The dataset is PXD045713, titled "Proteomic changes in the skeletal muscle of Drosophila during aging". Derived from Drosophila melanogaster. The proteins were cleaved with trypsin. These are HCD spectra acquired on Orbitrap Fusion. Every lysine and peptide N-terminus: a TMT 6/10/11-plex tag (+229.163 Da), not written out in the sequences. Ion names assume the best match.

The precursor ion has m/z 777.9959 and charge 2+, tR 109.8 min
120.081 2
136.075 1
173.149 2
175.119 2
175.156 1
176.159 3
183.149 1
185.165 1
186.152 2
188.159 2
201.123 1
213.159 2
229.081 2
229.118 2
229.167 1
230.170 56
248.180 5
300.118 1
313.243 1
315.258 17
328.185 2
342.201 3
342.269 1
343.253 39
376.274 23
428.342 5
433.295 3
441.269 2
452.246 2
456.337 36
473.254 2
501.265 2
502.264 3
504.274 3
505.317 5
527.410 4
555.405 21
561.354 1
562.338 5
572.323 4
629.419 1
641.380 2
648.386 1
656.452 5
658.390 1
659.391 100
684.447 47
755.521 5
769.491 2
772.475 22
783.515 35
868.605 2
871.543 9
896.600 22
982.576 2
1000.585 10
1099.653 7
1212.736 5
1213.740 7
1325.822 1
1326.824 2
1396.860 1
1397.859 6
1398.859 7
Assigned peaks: y1 (376.274), y2 (505.317), y3 (562.338), y4 (659.391), y5 (772.475), y6 (871.543), y7 (1000.585), y8 (1099.653), y9 (1212.736), b1 (343.253), b2 (456.337), b3 (555.405), b4 (684.447), b5 (783.515), b6 (896.600), y4-H2O (641.380), y7-H2O (982.576), a1 (315.258), a2 (428.342), a3 (527.410), a4 (656.452), a5 (755.521), a6 (868.605), internal LV-CO (185.165), internal VE-CO (201.123), internal LV (213.159), internal VE (229.118), internal VEV (328.185), internal LVE (342.201), internal LVEV (441.269), tag ion (230.170), y9 13C (1213.740)
Putative peptide: LLVEVLPGEK, high, 99%
Molecular formula: C67[13C]8H129N13[15N]2O19; Monoisotopic mass: 1553.9798 Da; Share of listed intensity explained: 88%; Cleavages seen: 9 of 9; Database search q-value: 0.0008; Species: Drosophila melanogaster; Observed mass: 1553.977 Da; Order taken from the database: none